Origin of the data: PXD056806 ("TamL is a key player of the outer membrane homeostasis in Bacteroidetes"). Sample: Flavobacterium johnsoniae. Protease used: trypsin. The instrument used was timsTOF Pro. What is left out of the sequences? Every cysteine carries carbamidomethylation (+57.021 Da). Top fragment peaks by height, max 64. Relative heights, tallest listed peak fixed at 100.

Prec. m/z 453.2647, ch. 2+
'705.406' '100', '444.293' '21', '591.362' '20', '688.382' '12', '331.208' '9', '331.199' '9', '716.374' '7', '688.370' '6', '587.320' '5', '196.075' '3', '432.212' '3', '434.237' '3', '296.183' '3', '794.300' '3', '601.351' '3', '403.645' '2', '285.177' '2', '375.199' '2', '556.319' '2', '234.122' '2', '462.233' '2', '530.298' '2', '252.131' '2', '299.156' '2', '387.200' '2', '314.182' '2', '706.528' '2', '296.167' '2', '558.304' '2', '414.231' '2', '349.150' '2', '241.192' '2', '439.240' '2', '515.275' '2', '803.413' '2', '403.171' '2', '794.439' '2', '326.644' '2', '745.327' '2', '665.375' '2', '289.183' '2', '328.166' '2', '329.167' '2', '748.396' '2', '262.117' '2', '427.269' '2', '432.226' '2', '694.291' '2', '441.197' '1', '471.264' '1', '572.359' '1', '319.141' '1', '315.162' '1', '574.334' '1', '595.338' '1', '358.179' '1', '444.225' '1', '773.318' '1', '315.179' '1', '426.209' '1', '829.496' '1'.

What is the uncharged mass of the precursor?
The neutral mass is 904.515 Da, from (m/z − 1.00728) × 2.

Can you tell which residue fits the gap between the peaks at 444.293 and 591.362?
Spacing 147.069 -> phenylalanine (F), residue mass 147.068.

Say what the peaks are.
internal-NF-CO at 234.122, internal-NF at 262.117, y5²⁺ at 296.183, y3-NH3 at 314.182, b3 at 315.162, y3 at 331.208, internal-INF at 375.199, y4-NH3 at 427.269, internal-NFIG at 432.226, a4 at 434.237, b4-H2O at 444.225, y4 at 444.293, b4 at 462.233, y5-NH3 at 574.334, y5 at 591.362, y6-NH3 at 688.382, y6 at 705.406

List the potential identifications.
SINFIGVR (confidence 0.99)

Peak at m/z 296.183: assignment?
The signal at m/z 296.183 is annotated y5²⁺: the last 5 residues (FIGVR), charge 2+.

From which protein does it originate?
Cell surface protein SprA (BKM63_09260, A0A1J7BT01), residues 1636 to 1643 (shared; other genes: 1).

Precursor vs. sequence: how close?
The calculated m/z comes out at 453.2638, for an error of +2.0 ppm.